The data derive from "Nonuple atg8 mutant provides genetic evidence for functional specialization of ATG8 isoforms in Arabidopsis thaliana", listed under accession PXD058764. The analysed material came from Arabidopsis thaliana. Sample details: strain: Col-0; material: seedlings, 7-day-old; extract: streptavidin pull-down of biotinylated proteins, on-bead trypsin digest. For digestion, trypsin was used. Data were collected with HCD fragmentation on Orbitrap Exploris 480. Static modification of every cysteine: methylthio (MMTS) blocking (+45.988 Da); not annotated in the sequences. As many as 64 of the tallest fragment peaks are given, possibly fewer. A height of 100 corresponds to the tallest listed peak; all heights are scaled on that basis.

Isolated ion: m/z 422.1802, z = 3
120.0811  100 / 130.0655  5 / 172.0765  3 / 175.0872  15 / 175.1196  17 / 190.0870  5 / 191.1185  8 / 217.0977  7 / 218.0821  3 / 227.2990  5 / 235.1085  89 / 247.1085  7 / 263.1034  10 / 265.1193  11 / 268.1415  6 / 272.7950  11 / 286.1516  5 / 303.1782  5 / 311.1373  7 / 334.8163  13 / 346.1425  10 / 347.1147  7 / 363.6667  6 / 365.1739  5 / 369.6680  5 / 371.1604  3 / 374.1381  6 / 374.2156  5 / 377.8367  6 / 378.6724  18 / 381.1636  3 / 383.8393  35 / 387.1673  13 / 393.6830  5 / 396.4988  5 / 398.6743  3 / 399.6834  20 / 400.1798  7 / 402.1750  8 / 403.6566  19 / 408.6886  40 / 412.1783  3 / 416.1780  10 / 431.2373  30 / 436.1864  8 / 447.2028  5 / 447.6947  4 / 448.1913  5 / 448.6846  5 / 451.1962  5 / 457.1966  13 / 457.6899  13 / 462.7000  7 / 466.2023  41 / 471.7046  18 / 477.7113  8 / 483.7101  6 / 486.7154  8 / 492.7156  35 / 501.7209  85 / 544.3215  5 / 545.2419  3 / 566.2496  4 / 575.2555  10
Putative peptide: none found
Neutral mass: 1263.519 Da